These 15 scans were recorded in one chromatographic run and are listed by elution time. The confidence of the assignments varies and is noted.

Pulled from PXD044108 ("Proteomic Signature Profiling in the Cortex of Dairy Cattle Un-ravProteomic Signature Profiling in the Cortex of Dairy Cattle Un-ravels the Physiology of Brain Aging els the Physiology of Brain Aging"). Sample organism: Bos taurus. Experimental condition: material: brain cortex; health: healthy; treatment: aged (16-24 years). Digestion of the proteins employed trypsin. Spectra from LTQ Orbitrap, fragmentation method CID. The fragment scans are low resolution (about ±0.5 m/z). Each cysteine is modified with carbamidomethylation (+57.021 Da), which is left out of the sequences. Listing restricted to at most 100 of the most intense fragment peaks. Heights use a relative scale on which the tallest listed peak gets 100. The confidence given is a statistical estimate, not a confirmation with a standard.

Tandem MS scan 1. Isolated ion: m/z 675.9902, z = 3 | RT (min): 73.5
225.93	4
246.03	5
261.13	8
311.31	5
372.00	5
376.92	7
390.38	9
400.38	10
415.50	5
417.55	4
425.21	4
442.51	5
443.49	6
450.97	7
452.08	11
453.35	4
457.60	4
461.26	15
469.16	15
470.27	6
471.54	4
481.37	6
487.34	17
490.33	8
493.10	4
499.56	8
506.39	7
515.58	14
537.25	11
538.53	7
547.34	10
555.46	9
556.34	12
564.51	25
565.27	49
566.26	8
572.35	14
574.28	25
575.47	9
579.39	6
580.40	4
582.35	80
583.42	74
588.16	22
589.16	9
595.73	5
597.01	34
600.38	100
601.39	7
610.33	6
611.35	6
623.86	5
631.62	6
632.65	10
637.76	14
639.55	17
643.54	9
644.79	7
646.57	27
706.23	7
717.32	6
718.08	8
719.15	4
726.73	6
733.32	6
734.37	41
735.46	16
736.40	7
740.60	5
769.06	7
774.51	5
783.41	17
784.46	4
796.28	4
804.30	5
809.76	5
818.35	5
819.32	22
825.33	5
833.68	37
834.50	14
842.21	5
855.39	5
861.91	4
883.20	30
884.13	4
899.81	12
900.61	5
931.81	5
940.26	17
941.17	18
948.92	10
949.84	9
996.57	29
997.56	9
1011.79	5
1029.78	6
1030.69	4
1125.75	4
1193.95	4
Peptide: KVDKN[Deamidated]DEAEYVCIAENK (85%); something else (15%)
Precursor error: +6.3 ppm | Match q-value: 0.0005 | Taxon: Bos taurus | Order not shown by the fragments: K1-V2, D3-E9, N16-K17
Annotated peaks:
261.13 y(2)
390.38 y(3)
461.26 y(4)
515.58 b(9)++
574.28 y(5)
575.47 y(5) M+1
597.01 b(10)++
600.38 y(15)+++
734.37 y(6)
735.46 y(6) M+1
783.41 b(13)++
819.32 b(14)++
833.68 y(7)
834.50 y(7) M+1
899.81 y(15)++
996.57 y(8)
997.56 y(8) M+1

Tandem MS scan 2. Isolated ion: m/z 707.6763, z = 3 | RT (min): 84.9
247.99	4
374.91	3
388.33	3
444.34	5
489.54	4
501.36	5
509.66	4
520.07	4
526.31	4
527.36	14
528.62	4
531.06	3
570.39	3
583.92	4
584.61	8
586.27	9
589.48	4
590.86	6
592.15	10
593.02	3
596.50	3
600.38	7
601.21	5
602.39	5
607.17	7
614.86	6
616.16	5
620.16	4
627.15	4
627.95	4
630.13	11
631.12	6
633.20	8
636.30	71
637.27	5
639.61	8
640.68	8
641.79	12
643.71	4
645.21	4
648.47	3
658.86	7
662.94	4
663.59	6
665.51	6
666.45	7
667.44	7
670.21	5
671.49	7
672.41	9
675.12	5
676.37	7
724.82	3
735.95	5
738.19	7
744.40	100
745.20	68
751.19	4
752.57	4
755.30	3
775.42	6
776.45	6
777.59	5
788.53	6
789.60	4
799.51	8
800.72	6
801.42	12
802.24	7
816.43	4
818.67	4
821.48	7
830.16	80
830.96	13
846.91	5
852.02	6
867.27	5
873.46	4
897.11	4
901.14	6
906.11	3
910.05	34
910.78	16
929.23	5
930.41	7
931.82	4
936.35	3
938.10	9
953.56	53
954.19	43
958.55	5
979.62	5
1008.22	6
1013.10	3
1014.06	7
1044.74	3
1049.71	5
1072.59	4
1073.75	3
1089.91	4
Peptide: DVSCGNPPQVENAIIHNQK via the M+1 peak (45%); DVSCGNPPQVEN[Deamidated]AIIHNQK (25%); DVSCGNPPQVENAIIHN[Deamidated]QK (10%); DVSCGNPPQVENAIIHNQ[Deamidated]K (5%); something else (15%)
Taxon: Bos taurus
Annotated peaks for the leading candidate:
526.31 y(4)
592.15 b(11)++
630.13 y(17)-H2O+++
633.20 b(6)
636.30 y(17)+++
744.40 y(13)++
752.57 y(6)
801.42 y(14)++
830.16 y(15)++
910.05 y(16)++
953.56 y(17)++

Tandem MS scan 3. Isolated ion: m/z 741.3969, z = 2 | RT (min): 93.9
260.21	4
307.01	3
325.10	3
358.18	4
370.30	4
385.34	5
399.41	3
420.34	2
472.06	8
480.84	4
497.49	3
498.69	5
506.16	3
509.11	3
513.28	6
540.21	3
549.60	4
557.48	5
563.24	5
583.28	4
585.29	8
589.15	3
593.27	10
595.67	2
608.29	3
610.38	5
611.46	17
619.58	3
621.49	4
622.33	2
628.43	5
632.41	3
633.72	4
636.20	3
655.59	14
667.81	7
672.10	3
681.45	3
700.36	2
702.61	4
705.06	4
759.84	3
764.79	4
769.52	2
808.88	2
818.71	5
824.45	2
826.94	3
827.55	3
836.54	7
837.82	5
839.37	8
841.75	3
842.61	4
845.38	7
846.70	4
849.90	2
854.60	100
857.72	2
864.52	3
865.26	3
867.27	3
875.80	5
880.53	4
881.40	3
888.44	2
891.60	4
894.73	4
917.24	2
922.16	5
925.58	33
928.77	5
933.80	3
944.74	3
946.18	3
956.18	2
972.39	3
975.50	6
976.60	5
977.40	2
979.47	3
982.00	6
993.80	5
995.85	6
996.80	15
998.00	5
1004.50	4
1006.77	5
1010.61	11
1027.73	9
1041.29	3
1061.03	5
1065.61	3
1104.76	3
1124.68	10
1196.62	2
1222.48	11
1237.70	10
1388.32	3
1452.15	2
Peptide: SR[Deamidated]LQAAPGPMPDLK (90%)
Precursor error: +5.7 ppm | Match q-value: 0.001 | Taxon: Bos taurus | Order not shown by the fragments: S1-R2, P7-G8, P9-M10, P11-D12, L13-K14
Annotated peaks:
260.21 y(2)
557.48 b(5)
611.46 b(6)-NH3
628.43 b(6)
700.36 y(6)
836.54 y(8)-H2O
854.60 y(8)
925.58 y(9)
996.80 y(10)
998.00 y(10) M+1
1010.61 b(10)
1124.68 y(11)
1222.48 b(12)
1237.70 y(12)

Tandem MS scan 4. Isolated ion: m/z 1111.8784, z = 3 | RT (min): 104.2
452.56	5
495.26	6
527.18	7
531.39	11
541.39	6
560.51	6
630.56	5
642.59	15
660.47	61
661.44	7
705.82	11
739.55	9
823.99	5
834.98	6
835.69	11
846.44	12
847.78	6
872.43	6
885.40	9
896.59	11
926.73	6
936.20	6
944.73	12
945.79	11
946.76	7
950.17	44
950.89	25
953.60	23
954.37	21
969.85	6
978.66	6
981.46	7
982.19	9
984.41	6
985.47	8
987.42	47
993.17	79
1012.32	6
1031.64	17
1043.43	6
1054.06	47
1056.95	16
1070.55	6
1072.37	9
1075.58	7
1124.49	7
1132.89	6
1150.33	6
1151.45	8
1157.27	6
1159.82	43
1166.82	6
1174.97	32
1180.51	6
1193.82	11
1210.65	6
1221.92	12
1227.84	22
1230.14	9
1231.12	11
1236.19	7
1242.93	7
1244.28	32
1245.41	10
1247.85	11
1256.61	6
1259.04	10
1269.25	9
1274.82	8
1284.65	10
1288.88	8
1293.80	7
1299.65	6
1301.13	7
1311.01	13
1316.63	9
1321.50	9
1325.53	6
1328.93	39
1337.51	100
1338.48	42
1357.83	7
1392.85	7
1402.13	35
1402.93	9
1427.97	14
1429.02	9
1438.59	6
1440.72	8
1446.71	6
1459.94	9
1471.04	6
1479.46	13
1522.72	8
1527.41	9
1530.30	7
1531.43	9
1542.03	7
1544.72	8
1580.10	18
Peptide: LQDETNQRLEAEN[Deamidated]NLAAYRQEADEATLAR (65%); LQDETNQRLEAENN[Deamidated]LAAYRQEADEATLAR (15%); LQDETNQRLEAENNLAAYRQ[Deamidated]EADEATLAR (5%); something else (15%)
Taxon: Bos taurus
Annotated peaks for the leading candidate:
531.39 y(5)
642.59 y(6)-H2O
660.47 y(6)
661.44 y(6) M+1
846.44 y(8)
885.40 b(15)++
896.59 y(16)++
950.17 y(25)+++
985.47 b(8)
1054.06 y(19)++ or b(28)+++
1174.97 y(21)++
1210.65 b(10)-NH3
1227.84 b(10)
1244.28 y(22)-H2O++ or b(21)++
1328.93 b(23)-H2O++
1337.51 b(23)++
1402.13 b(24)++
1427.97 b(12)
1429.02 b(12) M+1
1479.46 b(26)-H2O++
1544.72 b(27)++

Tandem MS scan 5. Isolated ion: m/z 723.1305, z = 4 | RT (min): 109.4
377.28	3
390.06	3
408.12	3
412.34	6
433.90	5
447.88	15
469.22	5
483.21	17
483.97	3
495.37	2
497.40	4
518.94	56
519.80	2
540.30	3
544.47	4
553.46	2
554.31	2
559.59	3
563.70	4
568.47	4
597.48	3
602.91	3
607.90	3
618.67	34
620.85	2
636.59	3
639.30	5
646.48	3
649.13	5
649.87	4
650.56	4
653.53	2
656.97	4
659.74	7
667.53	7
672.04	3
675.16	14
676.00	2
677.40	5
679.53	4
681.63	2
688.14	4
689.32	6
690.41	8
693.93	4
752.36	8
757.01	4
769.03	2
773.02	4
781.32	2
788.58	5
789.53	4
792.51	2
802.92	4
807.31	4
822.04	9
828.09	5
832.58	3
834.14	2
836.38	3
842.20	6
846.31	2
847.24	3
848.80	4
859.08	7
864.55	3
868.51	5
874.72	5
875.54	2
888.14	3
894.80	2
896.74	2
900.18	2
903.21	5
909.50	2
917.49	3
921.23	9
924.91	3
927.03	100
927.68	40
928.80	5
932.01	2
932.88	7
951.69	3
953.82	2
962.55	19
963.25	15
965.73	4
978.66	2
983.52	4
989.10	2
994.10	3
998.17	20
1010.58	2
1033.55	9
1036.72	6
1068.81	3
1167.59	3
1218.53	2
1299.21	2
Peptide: VRPGSALAAAAAPPEAVEPVRDVSWDEK via the M+1 peak (90%)
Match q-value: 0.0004 | Taxon: Bos taurus | Order not shown by the fragments: V1-S5, A6-A8, P13-K28
Annotated peaks:
447.88 b(10)++
483.21 b(11)++
497.40 b(5)
518.94 b(12)++
618.67 y(16)+++
752.36 b(8)
927.03 y(16)++
962.55 y(17)++
998.17 y(18)++
1033.55 y(19)++
1036.72 b(12)

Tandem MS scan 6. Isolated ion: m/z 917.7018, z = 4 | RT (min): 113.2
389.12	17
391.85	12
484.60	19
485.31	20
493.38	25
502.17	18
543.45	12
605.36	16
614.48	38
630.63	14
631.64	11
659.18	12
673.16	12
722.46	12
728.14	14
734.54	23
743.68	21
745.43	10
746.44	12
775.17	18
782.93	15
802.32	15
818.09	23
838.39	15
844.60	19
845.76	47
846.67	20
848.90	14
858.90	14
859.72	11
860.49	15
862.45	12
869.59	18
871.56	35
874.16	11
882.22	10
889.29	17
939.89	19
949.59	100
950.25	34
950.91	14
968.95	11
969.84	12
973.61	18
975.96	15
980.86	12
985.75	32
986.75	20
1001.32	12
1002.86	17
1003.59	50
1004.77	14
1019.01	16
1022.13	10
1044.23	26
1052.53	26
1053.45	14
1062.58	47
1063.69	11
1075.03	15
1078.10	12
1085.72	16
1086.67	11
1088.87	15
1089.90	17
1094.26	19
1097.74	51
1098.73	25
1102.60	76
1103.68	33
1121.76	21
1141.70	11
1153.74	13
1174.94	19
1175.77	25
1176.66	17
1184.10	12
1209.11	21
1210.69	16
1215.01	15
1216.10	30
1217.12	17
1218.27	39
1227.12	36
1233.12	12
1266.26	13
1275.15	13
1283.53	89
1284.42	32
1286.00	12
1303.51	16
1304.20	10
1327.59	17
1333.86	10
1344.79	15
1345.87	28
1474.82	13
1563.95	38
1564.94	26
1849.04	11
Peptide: NRDVEMGNSVIEENEMKKPYQLISQESEIEK via the M+1 peak (55%); NRDVEMGNSVIEENEMKKPYQ[Deamidated]LISQESEIEK (25%); NRDVEMGNSVIEEN[Deamidated]EMKKPYQLISQESEIEK (5%); something else (15%)
Taxon: Bos taurus
Annotated peaks for the leading candidate:
485.31 b(4)
605.36 y(5)
614.48 b(5)
673.16 b(12)++
734.54 y(6)
745.43 b(6)
862.45 y(7)
949.59 y(8)
1003.59 b(9)
1004.77 b(9) M+1
1062.58 y(9)
1063.69 y(9) M+1
1097.74 y(18)++
1102.60 b(10)
1103.68 b(10) M+1
1175.77 y(10)
1176.66 y(10) M+1
1283.53 y(21)++
1303.51 b(22)++
1344.79 b(12)
1563.95 y(13)
1564.94 y(13) M+1

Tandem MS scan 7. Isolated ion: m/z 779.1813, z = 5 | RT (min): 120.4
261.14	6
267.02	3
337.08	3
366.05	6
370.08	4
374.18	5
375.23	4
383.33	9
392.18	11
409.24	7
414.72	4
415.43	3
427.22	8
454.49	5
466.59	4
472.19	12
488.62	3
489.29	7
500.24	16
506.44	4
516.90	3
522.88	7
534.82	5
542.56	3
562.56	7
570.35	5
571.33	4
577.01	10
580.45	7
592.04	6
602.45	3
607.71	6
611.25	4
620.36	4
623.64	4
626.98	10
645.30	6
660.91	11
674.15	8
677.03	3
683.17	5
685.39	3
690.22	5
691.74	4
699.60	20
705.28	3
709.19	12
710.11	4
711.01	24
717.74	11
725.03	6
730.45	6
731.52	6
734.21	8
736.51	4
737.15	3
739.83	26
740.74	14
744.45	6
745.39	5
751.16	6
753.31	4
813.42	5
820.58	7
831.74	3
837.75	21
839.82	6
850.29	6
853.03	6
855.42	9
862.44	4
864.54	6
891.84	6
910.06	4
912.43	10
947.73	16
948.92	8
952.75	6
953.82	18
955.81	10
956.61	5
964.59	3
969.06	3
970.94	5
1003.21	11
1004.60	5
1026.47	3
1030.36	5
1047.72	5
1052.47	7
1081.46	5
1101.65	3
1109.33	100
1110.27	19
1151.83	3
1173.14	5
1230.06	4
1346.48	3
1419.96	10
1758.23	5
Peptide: SPSPTVHASSTPAVNIQPDVSGAWDWHTKPGGFGMGSK via the M+1 peak (75%); SPSPTVHASSTPAVN[Deamidated]IQPDVSGAWDWHTKPGGFGMGSK (15%); something else (10%)
A deamidated peptide is hard to tell from a heavier isotope of the unmodified one.
Taxon: Bos taurus
Annotated peaks for the leading candidate:
717.74 b(15)++
739.83 y(21)+++
864.54 b(9)
953.82 y(18)++
1003.21 y(19)++
1052.47 b(11)
1109.33 y(21)++
1173.14 y(22)++
1419.96 y(27)++

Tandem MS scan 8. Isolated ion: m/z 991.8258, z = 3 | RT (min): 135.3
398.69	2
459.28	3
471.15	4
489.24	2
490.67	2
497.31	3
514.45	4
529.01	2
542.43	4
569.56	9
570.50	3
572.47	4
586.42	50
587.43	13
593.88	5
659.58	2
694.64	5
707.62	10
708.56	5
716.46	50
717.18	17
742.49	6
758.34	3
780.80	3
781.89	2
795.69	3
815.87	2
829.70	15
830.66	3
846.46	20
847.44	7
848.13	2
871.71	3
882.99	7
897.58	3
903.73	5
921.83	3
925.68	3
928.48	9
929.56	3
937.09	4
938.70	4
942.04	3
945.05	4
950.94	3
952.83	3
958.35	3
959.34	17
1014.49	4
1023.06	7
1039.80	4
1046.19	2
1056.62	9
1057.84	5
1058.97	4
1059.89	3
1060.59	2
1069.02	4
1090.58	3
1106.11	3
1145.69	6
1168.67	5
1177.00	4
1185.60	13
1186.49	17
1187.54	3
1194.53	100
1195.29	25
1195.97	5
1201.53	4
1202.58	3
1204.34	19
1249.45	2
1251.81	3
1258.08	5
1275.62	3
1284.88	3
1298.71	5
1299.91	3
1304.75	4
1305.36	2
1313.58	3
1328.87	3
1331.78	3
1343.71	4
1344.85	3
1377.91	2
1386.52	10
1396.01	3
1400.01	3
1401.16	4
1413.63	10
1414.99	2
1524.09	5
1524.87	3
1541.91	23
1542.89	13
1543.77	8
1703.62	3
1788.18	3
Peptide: RVTNDARENEMDEN[Deamidated]LEQVSGIIGNLR (40%); RVTNDARENEMDENLEQ[Deamidated]VSGIIGNLR (25%); RVTNDAREN[Deamidated]EMDENLEQVSGIIGNLR (15%); RVTNDARENEMDENLEQVSGIIGNLR via the M+1 peak (10%)
Taxon: Bos taurus
Annotated peaks for the leading candidate:
459.28 y(4)
471.15 b(4)
572.47 y(5)
586.42 b(5)
587.43 b(5) M+1
707.62 y(13)++
716.46 b(12)++
742.49 y(7)
928.48 y(9)
929.56 y(9) M+1
959.34 b(16)++ or y(17)++
1056.62 y(10) or b(9)
1185.60 y(11) or b(10)
1194.53 y(21)++
1258.08 b(22)++
1343.71 b(24)++
1413.63 b(12)-H2O or y(13)

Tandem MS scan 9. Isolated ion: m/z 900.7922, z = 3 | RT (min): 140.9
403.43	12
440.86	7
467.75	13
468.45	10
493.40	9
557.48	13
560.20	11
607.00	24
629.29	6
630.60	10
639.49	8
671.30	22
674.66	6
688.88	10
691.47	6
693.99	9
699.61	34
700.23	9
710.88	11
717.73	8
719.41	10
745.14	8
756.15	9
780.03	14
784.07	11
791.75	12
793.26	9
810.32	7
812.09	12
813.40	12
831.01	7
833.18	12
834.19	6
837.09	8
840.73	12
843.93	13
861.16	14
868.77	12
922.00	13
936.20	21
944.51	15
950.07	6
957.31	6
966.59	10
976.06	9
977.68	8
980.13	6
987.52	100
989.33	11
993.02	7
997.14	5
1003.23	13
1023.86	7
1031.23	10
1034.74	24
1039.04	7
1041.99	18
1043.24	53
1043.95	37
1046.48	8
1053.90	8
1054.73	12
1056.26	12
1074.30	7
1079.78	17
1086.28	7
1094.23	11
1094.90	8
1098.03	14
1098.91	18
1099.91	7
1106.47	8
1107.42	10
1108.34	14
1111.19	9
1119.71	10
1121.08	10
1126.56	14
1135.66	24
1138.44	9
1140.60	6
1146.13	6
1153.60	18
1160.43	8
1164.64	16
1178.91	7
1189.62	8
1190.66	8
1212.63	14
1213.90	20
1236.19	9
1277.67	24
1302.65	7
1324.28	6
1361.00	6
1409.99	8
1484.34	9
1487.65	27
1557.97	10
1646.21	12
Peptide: EGDALELTCEAIGKPQPVMVTWVR via the M+1 peak (70%); EGDALELTCEAIGKPQ[Deamidated]PVMVTWVR (10%); something else (20%)
A deamidated peptide is hard to tell from a heavier isotope of the unmodified one.
Annotated peaks for the leading candidate:
607.00 y(10)++
699.61 y(12)++
756.15 y(13)++
784.07 b(15)-H2O++
791.75 y(14)++
793.26 b(15)++
936.20 y(16)++
987.52 y(8)
989.33 b(9)
1043.24 y(18)++
1107.42 y(19)++
1189.62 b(11)
1212.63 y(10)
1213.90 b(22)++
1302.65 b(12)
1487.65 b(14)

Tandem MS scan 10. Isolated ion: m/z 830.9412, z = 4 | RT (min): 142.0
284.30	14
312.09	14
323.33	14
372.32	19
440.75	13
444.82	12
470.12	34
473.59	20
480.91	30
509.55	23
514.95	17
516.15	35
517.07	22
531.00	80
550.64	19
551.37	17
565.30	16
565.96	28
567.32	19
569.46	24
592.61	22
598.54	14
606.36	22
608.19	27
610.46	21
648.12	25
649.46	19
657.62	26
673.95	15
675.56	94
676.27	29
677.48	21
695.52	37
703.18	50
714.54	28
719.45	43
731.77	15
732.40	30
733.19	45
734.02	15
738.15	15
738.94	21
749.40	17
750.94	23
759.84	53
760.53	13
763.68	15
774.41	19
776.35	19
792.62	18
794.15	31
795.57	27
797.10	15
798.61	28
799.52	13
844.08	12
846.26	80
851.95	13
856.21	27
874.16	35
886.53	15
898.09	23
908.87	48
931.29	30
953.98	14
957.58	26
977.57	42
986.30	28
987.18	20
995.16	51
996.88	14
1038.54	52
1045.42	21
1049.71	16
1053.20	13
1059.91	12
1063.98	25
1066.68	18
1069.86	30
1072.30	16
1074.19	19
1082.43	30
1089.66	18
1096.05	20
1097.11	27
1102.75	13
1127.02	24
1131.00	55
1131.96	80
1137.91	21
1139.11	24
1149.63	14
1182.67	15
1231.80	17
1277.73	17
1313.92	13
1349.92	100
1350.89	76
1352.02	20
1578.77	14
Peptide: IPADQGIAGHVATTGQILN[Deamidated]IPDAYAHPLFYR (60%); IPADQGIAGHVATTGQ[Deamidated]ILNIPDAYAHPLFYR (25%); something else (15%)
The fragments leave the site open.
Taxon: Bos taurus
Annotated peaks for the leading candidate:
480.91 b(10)++
565.96 b(12)++
598.54 y(4)
675.56 y(11)++
695.52 y(5) or b(7)
759.84 b(16)++
846.26 y(14)++
908.87 b(27)+++
995.16 y(17)++
1049.71 y(8)-NH3 or b(30)+++
1059.91 b(11)
1066.68 y(8)
1131.96 y(20)++
1137.91 y(9)
1231.80 b(13)
1313.92 y(24)++ or b(26)++
1349.92 y(11)
1350.89 y(11) M+1

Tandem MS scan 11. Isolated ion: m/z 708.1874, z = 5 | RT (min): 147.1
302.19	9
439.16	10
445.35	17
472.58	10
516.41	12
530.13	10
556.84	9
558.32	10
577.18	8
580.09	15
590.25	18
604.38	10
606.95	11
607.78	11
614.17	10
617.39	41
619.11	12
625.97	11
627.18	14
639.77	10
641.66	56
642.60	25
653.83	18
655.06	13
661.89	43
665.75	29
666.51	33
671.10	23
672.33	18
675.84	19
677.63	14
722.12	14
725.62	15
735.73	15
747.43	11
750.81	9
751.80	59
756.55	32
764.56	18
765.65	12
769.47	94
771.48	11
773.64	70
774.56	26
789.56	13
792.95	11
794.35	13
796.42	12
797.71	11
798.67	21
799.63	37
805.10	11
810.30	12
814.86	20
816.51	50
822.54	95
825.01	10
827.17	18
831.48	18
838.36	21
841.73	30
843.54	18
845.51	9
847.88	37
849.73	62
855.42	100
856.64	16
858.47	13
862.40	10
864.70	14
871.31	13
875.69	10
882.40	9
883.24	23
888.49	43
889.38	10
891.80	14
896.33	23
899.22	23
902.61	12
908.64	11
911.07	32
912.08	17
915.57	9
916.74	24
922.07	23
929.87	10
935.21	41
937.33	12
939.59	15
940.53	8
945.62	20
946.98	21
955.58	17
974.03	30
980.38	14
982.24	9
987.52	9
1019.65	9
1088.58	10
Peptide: EGVVHGVTTVAEKTKEQVTNVGEAVVTGVTAVAQK via the M+1 peak (85%); EGVVHGVTTVAEKTKEQVTN[Deamidated]VGEAVVTGVTAVAQK (5%)
A deamidated peptide is hard to tell from a heavier isotope of the unmodified one.
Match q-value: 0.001 | Taxon: Bos taurus | Order not shown by the fragments: E1-V25, V26-T27, G28-V29, V32-K35
Annotated peaks for the leading candidate:
445.35 y(4)
516.41 y(5)
617.39 y(6)
773.64 y(8)
774.56 y(8) M+1
822.54 y(17)++ or b(24)+++
855.42 b(25)+++

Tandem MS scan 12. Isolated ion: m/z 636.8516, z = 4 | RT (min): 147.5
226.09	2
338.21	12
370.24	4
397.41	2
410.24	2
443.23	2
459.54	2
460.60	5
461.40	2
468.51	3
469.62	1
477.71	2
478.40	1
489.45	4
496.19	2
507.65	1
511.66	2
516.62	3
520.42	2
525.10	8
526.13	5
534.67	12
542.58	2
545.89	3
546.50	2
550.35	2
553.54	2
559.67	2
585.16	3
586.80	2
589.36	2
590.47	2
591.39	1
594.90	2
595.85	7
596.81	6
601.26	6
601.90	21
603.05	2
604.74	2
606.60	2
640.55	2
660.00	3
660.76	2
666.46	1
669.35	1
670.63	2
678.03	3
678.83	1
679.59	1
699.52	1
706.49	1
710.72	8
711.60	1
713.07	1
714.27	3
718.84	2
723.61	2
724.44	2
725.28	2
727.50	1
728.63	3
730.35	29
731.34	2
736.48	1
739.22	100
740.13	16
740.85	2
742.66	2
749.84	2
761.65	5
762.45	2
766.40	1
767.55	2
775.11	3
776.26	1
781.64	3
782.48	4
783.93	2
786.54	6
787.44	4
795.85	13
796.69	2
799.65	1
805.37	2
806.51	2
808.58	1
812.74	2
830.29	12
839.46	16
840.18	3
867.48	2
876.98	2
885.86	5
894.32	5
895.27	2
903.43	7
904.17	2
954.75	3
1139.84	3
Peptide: no reliable match

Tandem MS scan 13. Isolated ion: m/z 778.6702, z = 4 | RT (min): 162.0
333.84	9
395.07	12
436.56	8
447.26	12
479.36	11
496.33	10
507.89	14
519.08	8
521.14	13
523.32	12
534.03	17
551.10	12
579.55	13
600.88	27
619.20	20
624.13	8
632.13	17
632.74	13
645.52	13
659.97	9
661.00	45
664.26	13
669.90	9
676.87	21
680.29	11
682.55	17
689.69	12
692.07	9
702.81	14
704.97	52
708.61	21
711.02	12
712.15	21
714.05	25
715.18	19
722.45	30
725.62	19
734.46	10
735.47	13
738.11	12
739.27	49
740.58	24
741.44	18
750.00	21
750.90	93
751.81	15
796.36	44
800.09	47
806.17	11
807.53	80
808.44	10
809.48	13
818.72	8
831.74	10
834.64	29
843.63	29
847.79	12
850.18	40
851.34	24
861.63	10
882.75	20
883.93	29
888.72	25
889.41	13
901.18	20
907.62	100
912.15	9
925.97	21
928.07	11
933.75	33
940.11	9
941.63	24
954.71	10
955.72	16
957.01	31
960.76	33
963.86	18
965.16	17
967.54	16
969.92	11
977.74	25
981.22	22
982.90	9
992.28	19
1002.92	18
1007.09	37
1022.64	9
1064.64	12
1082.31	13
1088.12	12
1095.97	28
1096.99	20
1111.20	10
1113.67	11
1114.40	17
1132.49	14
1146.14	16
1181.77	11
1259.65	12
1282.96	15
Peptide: LFNHLSAVSESIQ[Deamidated]ALGWVAMAPKPGPYVK (50%); LFNHLSAVSESIQALGWVAMAPKPGPYVK via the M+1 peak (30%); LFN[Deamidated]HLSAVSESIQALGWVAMAPKPGPYVK (10%)
Taxon: Bos taurus
Annotated peaks for the leading candidate:
722.45 y(13)++
750.00 b(14)++
750.90 y(14)++
807.53 y(15)++
907.62 y(17)++
928.07 b(17)++
977.74 b(18)++
1114.40 b(21)++

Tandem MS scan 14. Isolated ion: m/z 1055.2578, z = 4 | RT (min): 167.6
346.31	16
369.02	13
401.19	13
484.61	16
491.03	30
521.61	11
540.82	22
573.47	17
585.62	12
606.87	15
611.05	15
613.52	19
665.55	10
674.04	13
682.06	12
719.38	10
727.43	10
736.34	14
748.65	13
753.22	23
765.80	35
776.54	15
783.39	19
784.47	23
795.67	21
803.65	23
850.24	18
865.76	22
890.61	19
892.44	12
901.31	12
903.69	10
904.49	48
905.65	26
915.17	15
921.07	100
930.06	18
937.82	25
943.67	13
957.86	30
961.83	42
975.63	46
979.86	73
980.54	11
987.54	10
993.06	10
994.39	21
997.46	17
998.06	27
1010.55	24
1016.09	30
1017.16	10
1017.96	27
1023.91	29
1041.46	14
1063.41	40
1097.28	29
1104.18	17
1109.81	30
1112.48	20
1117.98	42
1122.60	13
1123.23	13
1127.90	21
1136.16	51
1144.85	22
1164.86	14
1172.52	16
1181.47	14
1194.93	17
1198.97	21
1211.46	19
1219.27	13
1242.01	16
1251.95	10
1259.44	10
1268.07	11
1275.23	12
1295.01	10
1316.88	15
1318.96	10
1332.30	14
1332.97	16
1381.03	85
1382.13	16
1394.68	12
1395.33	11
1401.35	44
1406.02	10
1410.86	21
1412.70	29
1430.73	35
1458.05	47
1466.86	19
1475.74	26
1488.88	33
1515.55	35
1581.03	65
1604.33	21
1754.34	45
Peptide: NADEKELQEIASEPDSTHVYN[Deamidated]VAEFDLMHTVVESLTR (70%); NADEKELQEIASEPDSTHVYNVAEFDLMHTVVESLTR via the M+1 peak (10%); something else (20%)
A deamidated peptide is hard to tell from a heavier isotope of the unmodified one.
Annotated peaks for the leading candidate:
783.39 b(7)-NH3
803.65 y(7)
904.49 y(8)
905.65 y(8) M+1
921.07 y(24)+++
998.06 b(18)++
1016.09 b(27)+++
1041.46 y(9)
1063.41 y(18)++
1112.48 y(19)++
1172.52 y(10)
1181.47 y(20)++
1275.23 y(22)++
1332.97 y(23)++
1381.03 y(24)++
1488.88 y(26)++
1581.03 y(28)++

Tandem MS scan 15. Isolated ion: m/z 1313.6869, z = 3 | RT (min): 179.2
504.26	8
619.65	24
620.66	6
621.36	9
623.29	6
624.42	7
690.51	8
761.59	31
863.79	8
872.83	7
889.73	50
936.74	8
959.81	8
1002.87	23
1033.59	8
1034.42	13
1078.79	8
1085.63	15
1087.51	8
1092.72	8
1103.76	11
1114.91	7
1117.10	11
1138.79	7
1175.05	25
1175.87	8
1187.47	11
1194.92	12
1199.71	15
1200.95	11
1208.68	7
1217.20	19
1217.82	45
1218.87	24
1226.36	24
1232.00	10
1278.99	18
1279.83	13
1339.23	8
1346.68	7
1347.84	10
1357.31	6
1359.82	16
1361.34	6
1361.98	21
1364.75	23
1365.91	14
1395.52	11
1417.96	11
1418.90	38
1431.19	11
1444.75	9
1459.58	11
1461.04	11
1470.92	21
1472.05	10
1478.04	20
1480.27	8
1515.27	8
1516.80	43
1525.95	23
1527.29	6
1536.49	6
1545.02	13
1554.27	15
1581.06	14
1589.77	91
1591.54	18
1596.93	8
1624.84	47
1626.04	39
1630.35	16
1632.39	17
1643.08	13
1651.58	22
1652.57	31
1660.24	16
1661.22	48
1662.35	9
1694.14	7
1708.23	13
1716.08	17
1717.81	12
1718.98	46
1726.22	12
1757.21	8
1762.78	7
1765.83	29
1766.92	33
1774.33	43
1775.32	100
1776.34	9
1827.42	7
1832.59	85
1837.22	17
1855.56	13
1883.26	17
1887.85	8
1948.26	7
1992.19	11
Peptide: FEAPEALFQ[Deamidated]PHLINVEGVGVAELLFNTIQAADIDTR (45%); FEAPEALFQPHLIN[Deamidated]VEGVGVAELLFNTIQAADIDTR (30%); FEAPEALFQPHLINVEGVGVAELLFNTIQAADIDTR via the M+1 peak (5%); something else (20%)
Annotated peaks for the leading candidate:
504.26 y(4)
619.65 y(5)
620.66 y(5) M+1
690.51 y(6)
761.59 y(7)
889.73 y(8)
1002.87 y(9)
1103.76 y(10)
1114.91 b(10)-NH3
1217.82 y(11)
1218.87 y(11) M+1
1232.00 b(23)++
1347.84 y(12)-NH3
1361.98 b(25)++
1364.75 y(12)
1365.91 y(12) M+1
1418.90 b(26)++
1478.04 y(13)
1525.95 b(28)++
1581.06 b(29)-H2O++ or a(14)
1589.77 b(29)++
1591.54 y(29)++
1661.22 b(31)++
1708.23 b(15)
1775.32 b(33)++
1837.22 b(16)
1883.26 b(35)++
1887.85 y(35)-H2O++